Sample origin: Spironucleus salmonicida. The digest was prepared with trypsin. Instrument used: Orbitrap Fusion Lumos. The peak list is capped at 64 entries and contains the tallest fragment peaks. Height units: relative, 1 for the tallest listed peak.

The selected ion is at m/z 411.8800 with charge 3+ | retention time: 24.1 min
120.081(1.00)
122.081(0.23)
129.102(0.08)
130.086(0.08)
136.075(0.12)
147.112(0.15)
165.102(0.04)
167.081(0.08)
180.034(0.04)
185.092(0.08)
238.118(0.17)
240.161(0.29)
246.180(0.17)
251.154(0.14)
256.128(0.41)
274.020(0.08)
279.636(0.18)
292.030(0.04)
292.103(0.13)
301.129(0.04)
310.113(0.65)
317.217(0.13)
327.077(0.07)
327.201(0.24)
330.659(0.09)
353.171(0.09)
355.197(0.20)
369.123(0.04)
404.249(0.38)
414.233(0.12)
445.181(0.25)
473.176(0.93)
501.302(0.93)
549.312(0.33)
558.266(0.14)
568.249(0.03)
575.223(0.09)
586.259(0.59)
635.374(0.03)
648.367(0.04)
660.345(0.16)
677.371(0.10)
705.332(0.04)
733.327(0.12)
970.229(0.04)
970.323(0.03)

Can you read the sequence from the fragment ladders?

The 3+ precursor at m/z 411.8800 corresponds to a neutral mass of 1232.618 Da.

y ions read from the C-terminal end; the starting point is water plus a proton (19.018):
y1 147.112: +128.094 = K
y2 246.180: +99.068 = V
y3 317.217: +71.037 = A
y4 404.249: +87.032 = S
y5 501.302: +97.053 = P
y6 648.367: +147.065 = F
Taking the last y ion from MH+ leaves 585.26 = residues left unassigned

b series | from N-terminus | start H+ (1.007):
b ion 310.113: +309.106 = residues left unassigned
b ion 473.176: +163.063 = Y
b ion 586.259: +113.083 = L/I
b ion 733.327: +147.068 = F

Sequence with mass gaps: <gap 309.106>YLFPSAVK. L is written for L/I.

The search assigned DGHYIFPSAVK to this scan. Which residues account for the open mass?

DGH accounts for the 309.106 gap (calc. 309.107).
The whole peptide comes to 1232.619 Da, against 1232.618 measured.

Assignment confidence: high, 99%
What each peak is:
120.081: imm(F)
501.302: y5
473.176: b4
310.113: b3
586.259: b5
256.128: PSA internal
404.249: y4
445.181: a4
355.197: PSAV internal
238.118: PSA-H2O internal
246.180: y2
147.112: y1
251.154: y5²⁺
558.266: a5
292.103: b3-H2O
317.217: y3
733.327: b6
136.075: imm(Y)
167.081: PS-H2O internal
130.086: y1-NH3
129.102: y1-H2O
185.092: PS internal
648.367: y6
301.129: HY internal
705.332: a6
568.249: b5-H2O